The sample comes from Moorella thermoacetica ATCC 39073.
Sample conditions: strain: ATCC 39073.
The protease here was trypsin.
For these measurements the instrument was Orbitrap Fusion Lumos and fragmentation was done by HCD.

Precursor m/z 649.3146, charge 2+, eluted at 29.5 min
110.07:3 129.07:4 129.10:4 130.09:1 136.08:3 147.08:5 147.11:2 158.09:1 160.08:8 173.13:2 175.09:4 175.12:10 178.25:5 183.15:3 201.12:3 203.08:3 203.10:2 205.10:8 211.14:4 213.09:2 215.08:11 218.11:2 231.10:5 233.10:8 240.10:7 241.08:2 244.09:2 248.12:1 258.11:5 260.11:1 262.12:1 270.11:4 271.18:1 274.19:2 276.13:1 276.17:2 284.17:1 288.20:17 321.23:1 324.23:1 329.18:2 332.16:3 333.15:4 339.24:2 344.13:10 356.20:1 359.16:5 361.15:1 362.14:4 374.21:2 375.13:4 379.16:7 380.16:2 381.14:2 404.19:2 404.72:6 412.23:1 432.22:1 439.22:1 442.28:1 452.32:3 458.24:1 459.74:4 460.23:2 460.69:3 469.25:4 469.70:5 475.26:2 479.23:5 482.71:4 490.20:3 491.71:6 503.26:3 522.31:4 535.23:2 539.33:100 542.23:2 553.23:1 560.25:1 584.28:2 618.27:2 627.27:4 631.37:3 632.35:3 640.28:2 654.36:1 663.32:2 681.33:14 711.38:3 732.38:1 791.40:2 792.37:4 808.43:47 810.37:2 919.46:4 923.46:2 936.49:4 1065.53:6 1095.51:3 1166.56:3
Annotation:
ion	m/z
y1-NH3+	158.09
y1+	175.12
internal PL-CO	183.15
internal TE-CO	203.10
a2+	205.10
internal PL	211.14
internal DP	213.09
b2-H2O+	215.08
internal TE	231.10
b2+	233.10
internal EQ-H2O	240.10
internal EQ	258.11
internal PGD	270.11
y2-NH3+	271.18
y2+	288.20
b3-H2O+	344.13
y7++	356.20
internal TEQ	359.16
b3+	362.14
y8++	404.72
y4+	442.28
y9-H2O++	459.74
y9-NH3++	460.23
b4+	490.20
y5-NH3+	522.31
y5+	539.33
y6+	654.36
y7+	711.38
y8-NH3+	791.40
y8+	808.43
y9-NH3+	919.46
y9+	936.49
y10+	1065.53
Match: MTEQPGDPGPLR (secure, 99%)
Formula: C54H88N16O19S; Precursor mass error: +1.1 ppm; Matched intensity: 61%; Organism: Moorella thermoacetica; Measured neutral mass: 1296.615 Da; Order taken from the database: M1-T2, G9-P10